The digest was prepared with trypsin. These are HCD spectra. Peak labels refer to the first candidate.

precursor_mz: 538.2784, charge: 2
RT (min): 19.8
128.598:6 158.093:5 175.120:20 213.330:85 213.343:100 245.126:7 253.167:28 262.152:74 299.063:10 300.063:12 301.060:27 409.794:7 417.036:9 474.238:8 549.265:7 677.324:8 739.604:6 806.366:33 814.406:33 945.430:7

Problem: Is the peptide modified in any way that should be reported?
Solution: Nope.

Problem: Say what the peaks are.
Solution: y1 +R at 175.120 | y2 +S at 262.152 | y5 +GTE at 549.265 | y6 +Q at 677.324 | y7 +E at 806.366 | b7 at 814.406 | y1-NH3 at 158.093 | y2-NH3 at 245.126 | b2-NH3 at 253.167

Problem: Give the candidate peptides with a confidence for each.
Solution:
#1 LREQGTESR 99%

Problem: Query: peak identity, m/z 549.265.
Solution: m/z 549.265 is labelled y5, which refers to the last 5 residues (GTESR), charge 1+.

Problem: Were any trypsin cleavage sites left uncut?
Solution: No cut occurred after R2, so the count is 1.